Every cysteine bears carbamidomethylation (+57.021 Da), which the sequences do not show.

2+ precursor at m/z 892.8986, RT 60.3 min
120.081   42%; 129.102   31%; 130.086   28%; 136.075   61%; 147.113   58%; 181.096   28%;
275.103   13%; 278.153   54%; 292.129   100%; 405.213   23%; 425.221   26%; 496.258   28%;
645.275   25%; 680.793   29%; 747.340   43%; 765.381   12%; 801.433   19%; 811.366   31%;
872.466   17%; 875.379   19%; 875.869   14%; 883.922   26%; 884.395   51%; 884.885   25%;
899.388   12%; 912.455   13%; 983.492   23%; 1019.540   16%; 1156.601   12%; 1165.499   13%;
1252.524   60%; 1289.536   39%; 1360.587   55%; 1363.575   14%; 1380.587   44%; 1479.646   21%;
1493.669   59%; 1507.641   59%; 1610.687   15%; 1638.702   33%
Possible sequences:
1) YQLQSQENFEAFMK, carrying a sodium ion in place of a proton (+21.982 Da) at an undetermined site (prob. 0.90)
Annotation:
m/z 120.08: imm F
m/z 129.10: y1-H2O
m/z 130.09: y1-NH3
m/z 136.08: imm Y
m/z 147.11: y1
m/z 275.10: b2-NH3
m/z 278.15: y2
m/z 292.13: b2
m/z 405.21: b3
m/z 425.22: y3
m/z 496.26: y4
m/z 747.34: y12++
m/z 811.37: y13++
m/z 884.40: precursor-NH3++
m/z 899.39: b7
m/z 1165.50: y9
m/z 1252.52: y10
m/z 1289.54: b10
m/z 1360.59: b11
m/z 1380.59: y11
m/z 1479.65: a12
m/z 1493.67: y12
m/z 1507.64: b12
m/z 1610.69: a13
m/z 1638.70: b13

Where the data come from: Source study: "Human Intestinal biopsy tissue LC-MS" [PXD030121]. The material is from Homo sapiens. Sample conditions: material: colon biopsy tissue; clinical group: severe ulcerative colitis; treatment: none (no infliximab history). Protein digestion was performed with trypsin. Fragmentation by HCD; spectra measured on Orbitrap Exploris 480.